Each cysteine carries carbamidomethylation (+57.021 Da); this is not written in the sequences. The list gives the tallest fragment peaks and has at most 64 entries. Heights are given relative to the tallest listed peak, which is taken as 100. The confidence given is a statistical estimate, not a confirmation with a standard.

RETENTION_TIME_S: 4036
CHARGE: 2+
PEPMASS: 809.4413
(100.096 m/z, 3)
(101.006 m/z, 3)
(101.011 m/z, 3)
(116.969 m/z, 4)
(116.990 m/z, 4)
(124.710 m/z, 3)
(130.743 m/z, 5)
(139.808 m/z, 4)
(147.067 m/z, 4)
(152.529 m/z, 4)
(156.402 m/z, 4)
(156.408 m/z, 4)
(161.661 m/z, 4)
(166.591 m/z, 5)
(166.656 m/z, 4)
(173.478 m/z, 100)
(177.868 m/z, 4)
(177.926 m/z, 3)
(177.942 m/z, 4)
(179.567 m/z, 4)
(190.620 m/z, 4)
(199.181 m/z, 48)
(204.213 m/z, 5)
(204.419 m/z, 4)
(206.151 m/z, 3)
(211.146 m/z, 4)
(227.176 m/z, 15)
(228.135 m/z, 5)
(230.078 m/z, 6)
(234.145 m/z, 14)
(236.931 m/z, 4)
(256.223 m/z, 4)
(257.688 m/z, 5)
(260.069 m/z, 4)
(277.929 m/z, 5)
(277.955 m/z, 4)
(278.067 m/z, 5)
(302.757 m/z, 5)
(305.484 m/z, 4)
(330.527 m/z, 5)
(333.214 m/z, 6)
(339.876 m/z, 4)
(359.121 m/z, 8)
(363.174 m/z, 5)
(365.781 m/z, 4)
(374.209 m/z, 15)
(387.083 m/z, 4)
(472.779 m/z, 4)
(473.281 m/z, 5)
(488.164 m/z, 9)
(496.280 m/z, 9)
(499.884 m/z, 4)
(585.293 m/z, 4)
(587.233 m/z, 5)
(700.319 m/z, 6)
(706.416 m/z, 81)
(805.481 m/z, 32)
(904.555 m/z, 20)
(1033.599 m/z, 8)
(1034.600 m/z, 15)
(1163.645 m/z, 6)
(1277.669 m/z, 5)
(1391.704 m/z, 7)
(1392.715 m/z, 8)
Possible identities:
1. LINDEEVVPLYVSK (99%)
Formula: C74H120N16O24 | Precursor error: +1.2 ppm | Matched intensity: 51% | Bond coverage: 9 of 13 | From protein: Isethionate sulfite-lyase (iseG, Q727N1) | Protein positions: 438-451 | Neutral mass: 1616.868 Da | Stretches of unproven order: D4-E5, P9-L10, S13-K14
Labelled peaks:
ion	m/z
a2+	199.18
int(PL)	211.15
b2+	227.18
int(IN)	228.14
int(ND)	230.08
y2+	234.15
y3+	333.21
int(NDE)	359.12
int(PLY)	374.21
int(NDEE)	488.16
y4+	496.28
b5+	585.29
y6+	706.42
y7+	805.48
y8+	904.56
y9+	1033.60
y11+	1277.67
y12+	1391.70
y12+ 13C	1392.72

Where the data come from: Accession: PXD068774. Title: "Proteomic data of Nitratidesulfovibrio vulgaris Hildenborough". In terms of species, the sample is from Nitratidesulfovibrio vulgaris str. Hildenborough. Experimental condition: strain: Hildenborough DSM 644; material: whole cell pellet; treatment: no sulfamethoxazole; dose: 0 µM; medium: hydrogen, acetate, sulfate; time: day 31, late stationary phase; extract: tryptic digest of crude extract. Enzymatic digestion was performed using trypsin. Mass spectrometer Orbitrap Fusion, fragmentation HCD.